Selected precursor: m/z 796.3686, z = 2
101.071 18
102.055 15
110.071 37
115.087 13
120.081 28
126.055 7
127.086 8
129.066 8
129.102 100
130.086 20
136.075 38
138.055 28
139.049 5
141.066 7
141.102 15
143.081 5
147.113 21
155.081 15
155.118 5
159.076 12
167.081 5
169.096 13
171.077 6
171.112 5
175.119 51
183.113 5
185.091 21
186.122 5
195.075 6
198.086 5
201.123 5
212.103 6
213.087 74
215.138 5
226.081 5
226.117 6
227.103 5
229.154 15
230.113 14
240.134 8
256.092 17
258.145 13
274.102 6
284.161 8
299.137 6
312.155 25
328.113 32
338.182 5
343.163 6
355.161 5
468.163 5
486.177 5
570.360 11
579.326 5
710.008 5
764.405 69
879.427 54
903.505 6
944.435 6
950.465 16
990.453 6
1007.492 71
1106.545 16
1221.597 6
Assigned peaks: immonium Q 101.07 | immonium Y 136.08 | b2-H2O 141.07 | b2 159.08 | y1 175.12 | b3-H2O 256.09 | b3 274.10 | int. PDV 312.16 | int. DPD 328.11 | y2 338.18 | int. DVGA 343.16 | b5 486.18 | y4 579.33 | y6 764.41 | y7 879.43 | y8 950.47 | y9-NH3 990.45 | y9 1007.49 | y10 1106.55 | y11 1221.60
Top candidate: ASDPDVGAN(+0.98)GQLQYR
Estimated probability: 99%
Molecular formula: C66H102N20O26
Calculated mass: 1590.7274 Da
Share of listed intensity explained: 44%
Bonds covered: 11 of 14
Source protein: Protocadherin-16 (DCHS1, Q96JQ0)
Taxon: Homo sapiens
Neutral mass: 1590.723 Da
Order taken from the database: A1-S2, G10-Q11, L12-Q13

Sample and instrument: The origin of the sample is Homo sapiens. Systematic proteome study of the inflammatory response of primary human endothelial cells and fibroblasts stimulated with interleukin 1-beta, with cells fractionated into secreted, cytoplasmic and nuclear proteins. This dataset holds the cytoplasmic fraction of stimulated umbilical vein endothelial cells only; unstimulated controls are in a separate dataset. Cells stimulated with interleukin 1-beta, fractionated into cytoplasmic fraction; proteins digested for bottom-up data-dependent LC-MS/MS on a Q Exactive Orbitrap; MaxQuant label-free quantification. Recorded for this sample: strain: HUVEC (primary human umbilical vein endothelial cells); material: endothelial cells; treatment: interleukin 1-beta; extract: cytoplasmic fraction; method: Q Exactive, data-dependent acquisition, label-free. For digestion, trypsin was used. Fragmentation was carried out by HCD.